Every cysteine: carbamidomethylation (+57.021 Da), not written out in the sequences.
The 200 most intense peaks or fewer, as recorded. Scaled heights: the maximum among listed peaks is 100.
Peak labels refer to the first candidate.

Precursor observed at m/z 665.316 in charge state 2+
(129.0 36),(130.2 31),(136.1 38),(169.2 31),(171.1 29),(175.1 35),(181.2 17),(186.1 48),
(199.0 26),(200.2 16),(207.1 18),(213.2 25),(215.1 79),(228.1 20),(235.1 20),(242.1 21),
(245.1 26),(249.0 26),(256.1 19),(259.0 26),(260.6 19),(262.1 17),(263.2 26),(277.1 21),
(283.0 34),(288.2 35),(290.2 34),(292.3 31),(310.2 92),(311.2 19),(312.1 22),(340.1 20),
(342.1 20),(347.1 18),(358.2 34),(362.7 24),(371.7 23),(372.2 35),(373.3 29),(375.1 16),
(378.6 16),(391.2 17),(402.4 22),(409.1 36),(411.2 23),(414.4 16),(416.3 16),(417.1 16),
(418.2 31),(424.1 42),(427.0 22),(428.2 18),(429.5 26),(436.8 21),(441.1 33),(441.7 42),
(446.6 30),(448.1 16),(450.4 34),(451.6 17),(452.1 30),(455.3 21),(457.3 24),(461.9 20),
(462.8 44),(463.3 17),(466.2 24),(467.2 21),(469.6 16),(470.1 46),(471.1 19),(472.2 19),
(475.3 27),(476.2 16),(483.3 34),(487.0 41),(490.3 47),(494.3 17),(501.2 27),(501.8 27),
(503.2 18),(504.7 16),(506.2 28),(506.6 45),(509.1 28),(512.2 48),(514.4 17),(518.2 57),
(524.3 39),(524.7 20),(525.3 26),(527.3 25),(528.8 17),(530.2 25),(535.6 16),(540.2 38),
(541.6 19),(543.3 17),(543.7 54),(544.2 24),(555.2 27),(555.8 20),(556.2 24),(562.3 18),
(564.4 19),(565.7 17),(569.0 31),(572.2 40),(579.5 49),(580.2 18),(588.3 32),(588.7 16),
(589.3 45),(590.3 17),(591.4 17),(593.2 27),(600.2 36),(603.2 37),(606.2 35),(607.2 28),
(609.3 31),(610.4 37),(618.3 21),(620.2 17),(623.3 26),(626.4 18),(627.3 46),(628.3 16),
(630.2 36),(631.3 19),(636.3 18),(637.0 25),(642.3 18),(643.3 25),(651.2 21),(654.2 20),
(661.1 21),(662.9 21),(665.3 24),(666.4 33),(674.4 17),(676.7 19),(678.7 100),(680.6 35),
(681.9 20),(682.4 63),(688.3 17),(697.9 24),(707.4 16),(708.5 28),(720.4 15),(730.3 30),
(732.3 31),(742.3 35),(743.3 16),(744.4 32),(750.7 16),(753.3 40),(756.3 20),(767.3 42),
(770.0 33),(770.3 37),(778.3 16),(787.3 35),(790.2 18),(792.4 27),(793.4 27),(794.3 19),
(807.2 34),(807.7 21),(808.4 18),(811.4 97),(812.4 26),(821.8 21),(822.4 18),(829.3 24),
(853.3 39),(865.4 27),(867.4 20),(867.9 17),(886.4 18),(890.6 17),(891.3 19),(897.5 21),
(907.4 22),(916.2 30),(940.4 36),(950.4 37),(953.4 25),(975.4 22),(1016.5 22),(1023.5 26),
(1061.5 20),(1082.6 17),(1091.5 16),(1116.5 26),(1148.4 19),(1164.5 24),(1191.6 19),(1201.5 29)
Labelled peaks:
  310.2 y2
  524.3 y4
  682.4 y6
  811.4 y7
  940.4 y8
  907.4 b8
  372.2 b3-H2O
  501.2 b4-H2O
  215.1 a2
  136.1 Y immonium
  812.4 y7+i
Suggested sequence: ELM[Oxidation]EESATLYK (prob. 0.90)
Modified residues: oxidation on M3
Chemical formula: C57H92N12O22S
Monoisotopic mass: 1328.6170 Da
Share of listed intensity explained: 10%
Neutral mass: 1328.617 Da

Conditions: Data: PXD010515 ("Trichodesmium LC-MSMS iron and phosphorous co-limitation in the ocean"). Species: Trichodesmium erythraeum IMS101. Conditions of this sample: strain: IMS101. The enzyme used for digestion was trypsin. These spectra were measured on Orbitrap Fusion. MS2 resolution: low (0.5 m/z tolerance).